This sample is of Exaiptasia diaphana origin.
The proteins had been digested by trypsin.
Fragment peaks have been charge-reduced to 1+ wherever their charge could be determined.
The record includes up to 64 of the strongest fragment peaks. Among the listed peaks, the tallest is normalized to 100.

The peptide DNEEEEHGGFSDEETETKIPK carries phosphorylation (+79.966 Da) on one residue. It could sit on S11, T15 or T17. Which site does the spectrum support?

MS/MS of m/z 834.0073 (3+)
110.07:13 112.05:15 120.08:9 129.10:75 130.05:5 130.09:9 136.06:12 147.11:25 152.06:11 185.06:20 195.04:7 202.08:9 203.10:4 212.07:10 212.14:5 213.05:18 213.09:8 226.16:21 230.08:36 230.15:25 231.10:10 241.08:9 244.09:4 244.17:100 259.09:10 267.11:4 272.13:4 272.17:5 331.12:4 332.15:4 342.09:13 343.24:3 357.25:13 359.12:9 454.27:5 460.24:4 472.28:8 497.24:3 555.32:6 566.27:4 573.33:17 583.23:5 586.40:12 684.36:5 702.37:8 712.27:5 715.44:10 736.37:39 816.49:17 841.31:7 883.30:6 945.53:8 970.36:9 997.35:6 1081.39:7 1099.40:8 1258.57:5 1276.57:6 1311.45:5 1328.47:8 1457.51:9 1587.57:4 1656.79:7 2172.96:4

Modification site S11, peptide DNEEEEHGGFS(ph)DEETETKIPK. Putting the modification on S11 matches y7 at 816.49 and y8 at 945.53; putting it on T15 does not. The evidence from y5 at 586.40, y6 at 715.44 and y7 at 816.49 fits S11 and not T17.

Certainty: 0.99
Assigned peaks: [(244.17, "y2"), (129.10, "y1-H2O"), (230.08, "b2"), (230.15, "int(TK)"), (147.11, "y1"), (226.16, "y2-H2O"), (213.05, "b2-NH3"), (816.49, "y7"), (110.07, "imm. H"), (342.09, "b3-NH3"), (357.25, "y3"), (586.40, "y5"), (715.44, "y6"), (212.07, "b2-H2O"), (231.10, "int(ET)"), (259.09, "int(EE)"), (241.08, "int(EE-H2O)"), (202.08, "a2"), (1457.51, "b13-H3PO4"), (359.12, "b3"), (120.08, "imm. F"), (130.09, "y1-NH3"), (1328.47, "b12-H3PO4"), (213.09, "int(ET-H2O)"), (472.28, "int(ETKI)"), (945.53, "y8"), (1656.79, "y15-H3PO4"), (883.30, "b7"), (997.35, "b9"), (212.14, "int(TK-H2O)"), (460.24, "int(TETK)"), (2172.96, "y19-H3PO4"), (267.11, "int(EH)"), (332.15, "int(TET)"), (331.12, "a3"), (244.09, "int(NE)"), (203.10, "int(ET-CO)"), (343.24, "int(TKI)")]